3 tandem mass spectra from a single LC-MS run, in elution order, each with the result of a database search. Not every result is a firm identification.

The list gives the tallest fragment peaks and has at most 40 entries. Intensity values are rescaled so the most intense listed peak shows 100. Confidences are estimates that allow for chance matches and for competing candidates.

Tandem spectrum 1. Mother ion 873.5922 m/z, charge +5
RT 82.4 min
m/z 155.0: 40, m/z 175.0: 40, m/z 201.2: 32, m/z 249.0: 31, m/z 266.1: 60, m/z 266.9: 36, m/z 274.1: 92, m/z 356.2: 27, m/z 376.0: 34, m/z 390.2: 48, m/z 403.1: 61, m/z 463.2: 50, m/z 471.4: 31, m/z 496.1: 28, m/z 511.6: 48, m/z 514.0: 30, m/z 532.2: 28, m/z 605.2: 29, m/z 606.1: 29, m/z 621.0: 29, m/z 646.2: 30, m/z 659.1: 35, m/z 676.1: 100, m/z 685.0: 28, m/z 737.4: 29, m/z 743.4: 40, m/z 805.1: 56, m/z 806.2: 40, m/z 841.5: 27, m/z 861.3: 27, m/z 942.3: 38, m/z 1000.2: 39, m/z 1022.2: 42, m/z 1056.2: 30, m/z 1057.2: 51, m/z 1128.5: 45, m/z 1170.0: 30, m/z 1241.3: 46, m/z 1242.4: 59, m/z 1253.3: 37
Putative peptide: unknown

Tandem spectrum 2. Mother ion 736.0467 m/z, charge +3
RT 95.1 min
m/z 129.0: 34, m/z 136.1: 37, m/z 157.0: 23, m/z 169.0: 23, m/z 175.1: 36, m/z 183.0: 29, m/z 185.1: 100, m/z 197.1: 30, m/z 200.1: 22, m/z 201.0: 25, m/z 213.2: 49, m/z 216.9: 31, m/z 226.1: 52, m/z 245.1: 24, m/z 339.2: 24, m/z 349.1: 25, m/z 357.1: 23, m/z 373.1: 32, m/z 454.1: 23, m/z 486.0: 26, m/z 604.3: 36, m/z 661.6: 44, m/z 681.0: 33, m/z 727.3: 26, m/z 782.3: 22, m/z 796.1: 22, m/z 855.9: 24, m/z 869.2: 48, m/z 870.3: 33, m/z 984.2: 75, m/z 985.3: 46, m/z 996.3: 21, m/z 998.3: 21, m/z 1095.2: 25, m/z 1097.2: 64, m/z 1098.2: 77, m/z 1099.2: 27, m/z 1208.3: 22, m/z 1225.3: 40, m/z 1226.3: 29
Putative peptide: unknown

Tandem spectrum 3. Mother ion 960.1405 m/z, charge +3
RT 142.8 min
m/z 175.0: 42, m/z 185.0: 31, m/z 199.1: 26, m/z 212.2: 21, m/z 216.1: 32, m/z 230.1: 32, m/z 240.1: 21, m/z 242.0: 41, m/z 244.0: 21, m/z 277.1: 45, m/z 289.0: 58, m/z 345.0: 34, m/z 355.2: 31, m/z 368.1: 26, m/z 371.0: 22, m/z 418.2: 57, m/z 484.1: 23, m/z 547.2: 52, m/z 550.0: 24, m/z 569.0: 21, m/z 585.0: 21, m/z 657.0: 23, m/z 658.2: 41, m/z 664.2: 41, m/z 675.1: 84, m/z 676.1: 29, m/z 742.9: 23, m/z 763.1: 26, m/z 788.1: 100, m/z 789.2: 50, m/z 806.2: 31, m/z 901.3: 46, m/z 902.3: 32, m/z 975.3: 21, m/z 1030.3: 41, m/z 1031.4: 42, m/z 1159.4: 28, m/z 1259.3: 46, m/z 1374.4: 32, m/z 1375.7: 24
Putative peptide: LTK(+43.01)DFSALESQLQDTQELLQEENR (prob. 85%)
Explained peaks:
175.0 y1
289.0 y2
368.1 b3-H2O or b6(2+)
418.2 y3
484.1 b4-NH3
547.2 y4
657.0 y5-H2O
675.1 y5
676.1 y5 isotope
742.9 y12-H2O(2+)
788.1 y6
789.2 y6 isotope
806.2 b7
901.3 y7
902.3 y7 isotope
1030.3 y8
1031.4 b9-NH3
1259.3 y10
1374.4 y11

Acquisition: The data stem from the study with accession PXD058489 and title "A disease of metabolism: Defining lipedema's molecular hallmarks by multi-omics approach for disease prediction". This one is from Homo sapiens. Conditions of this sample: run type: fraction series; material: subcutaneous adipose tissue; fraction: gel slice 1. Proteins were cut into peptides with trypsin. Instrument for these spectra: Orbitrap Fusion Lumos. Fragments were measured at unit resolution, so match them within 0.5 m/z.